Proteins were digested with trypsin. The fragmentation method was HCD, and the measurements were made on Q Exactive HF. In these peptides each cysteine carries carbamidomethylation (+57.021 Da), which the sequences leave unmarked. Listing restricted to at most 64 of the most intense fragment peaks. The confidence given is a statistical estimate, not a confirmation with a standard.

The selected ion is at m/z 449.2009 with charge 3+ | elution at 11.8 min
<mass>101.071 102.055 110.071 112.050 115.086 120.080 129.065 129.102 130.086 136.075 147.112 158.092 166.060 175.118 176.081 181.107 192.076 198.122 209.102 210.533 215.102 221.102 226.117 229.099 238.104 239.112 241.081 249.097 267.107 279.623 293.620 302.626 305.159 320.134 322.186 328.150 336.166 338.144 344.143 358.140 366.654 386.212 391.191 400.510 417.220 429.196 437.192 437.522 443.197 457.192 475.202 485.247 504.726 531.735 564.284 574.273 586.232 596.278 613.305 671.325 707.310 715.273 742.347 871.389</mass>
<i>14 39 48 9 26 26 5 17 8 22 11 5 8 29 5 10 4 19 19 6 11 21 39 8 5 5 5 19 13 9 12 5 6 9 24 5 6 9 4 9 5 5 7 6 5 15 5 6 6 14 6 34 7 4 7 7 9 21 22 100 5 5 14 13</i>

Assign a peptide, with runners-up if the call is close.
1) EHAHEEQYFR	0.99

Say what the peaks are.
ion	m/z
Imm-Q	101.071
a1	102.055
Imm-H	110.071
Imm-F	120.080
Imm-Y	136.075
y1-NH3	158.092
y1	175.118
internal HA-CO	181.107
internal HA	209.102
b4-H2O 2+	229.099
b4 2+	238.104
a2	239.112
b2-H2O	249.097
b2	267.107
b5-H2O 2+	293.620
b5 2+	302.626
y2-NH3	305.159
b3-H2O	320.134
y2	322.186
b3	338.144
b6-H2O 2+	358.140
prec-H2O 3+	443.197
b4-H2O	457.192
b4	475.202
y3	485.247
y7 2+	504.726
y8-NH3 2+	531.735
y4-NH3	596.278
y4	613.305
b6-H2O	715.273
y5	742.347
y6	871.389

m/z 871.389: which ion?
Assignment for m/z 871.389: y6, i.e. the last 6 residues (EEQYFR), charge 1+.

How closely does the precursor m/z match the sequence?
Computed m/z 449.2022, giving -2.9 ppm error.